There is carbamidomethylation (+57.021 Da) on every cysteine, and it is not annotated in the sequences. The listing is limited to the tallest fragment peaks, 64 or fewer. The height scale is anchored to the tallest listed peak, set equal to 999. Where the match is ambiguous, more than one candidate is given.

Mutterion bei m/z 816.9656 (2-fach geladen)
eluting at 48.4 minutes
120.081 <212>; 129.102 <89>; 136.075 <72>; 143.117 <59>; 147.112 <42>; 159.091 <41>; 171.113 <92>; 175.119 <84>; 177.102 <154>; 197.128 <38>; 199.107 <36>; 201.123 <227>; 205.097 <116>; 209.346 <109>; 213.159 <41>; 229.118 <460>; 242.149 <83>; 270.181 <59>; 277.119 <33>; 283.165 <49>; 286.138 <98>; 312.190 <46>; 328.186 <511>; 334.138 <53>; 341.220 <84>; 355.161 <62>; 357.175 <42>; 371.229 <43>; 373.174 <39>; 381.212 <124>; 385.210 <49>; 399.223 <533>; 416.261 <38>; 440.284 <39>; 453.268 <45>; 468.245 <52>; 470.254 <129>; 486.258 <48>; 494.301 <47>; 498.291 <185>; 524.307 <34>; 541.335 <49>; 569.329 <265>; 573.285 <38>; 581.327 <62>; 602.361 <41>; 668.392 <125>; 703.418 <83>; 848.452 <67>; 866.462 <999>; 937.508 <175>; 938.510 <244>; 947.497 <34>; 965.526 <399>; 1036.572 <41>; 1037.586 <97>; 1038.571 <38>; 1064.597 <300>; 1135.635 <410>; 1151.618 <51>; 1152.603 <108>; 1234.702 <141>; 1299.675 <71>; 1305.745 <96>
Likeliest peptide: DLVAVAVVPTSSISFK - 99%
Elemental formula: C75H125N17O23; Error: +2.0 ppm; Share of listed intensity explained: 74%; Bonds covered: 11 of 15; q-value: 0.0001; Source protein: Immune mapped protein 2 N-terminal domain-containing protein (TGGT1_253820, A0A125YVL0); Protein positions: 185-200; Organism: Toxoplasma gondii; Neutral mass: 1631.917 Da; Residues whose order the peaks leave open: D1-L2, P9-S11, S14-F15
Fragment ions: 147.112 y1; 381.212 y3; 494.301 y4; 581.327 y5; 866.462 y8; 965.526 y9; 1064.597 y10; 1135.635 y11; 1234.702 y12; 1305.745 y13; 229.118 b2; 328.186 b3; 399.223 b4; 498.291 b5; 569.329 b6; 668.392 b7; 129.102 y1-18; 848.452 y8-18; 201.123 a2; 371.229 a4; 541.335 a6; 143.117 internal VA-28; 171.113 internal VA; 197.128 internal VP; 199.107 internal PT; 213.159 internal LV; 242.149 internal AVA; 270.181 internal VAV; 286.138 internal PTS; 341.220 internal VAVA; 373.174 internal PTSS; 385.210 internal VPTS; 486.258 internal PTSSI; 573.285 internal PTSSIS; 120.081 F immonium
Further peaks fit a co-eluting peptide: GFEFDVAYTSVLQR, charge 2, m/z 816.40; its peaks: 175.119 y1; 205.097 b2; 334.138 b3; 416.261 y3; 602.361 y5; 937.508 y8; 1036.572 y9

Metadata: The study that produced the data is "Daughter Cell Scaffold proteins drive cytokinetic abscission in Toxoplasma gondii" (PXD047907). Species: Toxoplasma gondii GT1. The study characterises Daughter Cell Scaffold proteins (DCS1, DCS2, PP2A-B2/DCS3) needed for cytokinetic abscission in Toxoplasma gondii tachyzoites. HA-tagged auxin-degradable strains and the parental Tir1 strain were used in anti-HA co-immunoprecipitations, with input and bound fractions analysed by mass spectrometry to find interacting partners. Tachyzoite lysates immunoprecipitated with anti-HA (Protein A beads); inputs urea/trypsin digested, IPs digested with iST kit (Trypsin/LysC); nanoLC C18 90 min gradient on Q Exactive HF, DDA top20 HCD. Recorded for this sample: material: tachyzoites. Digestion was done with trypsin.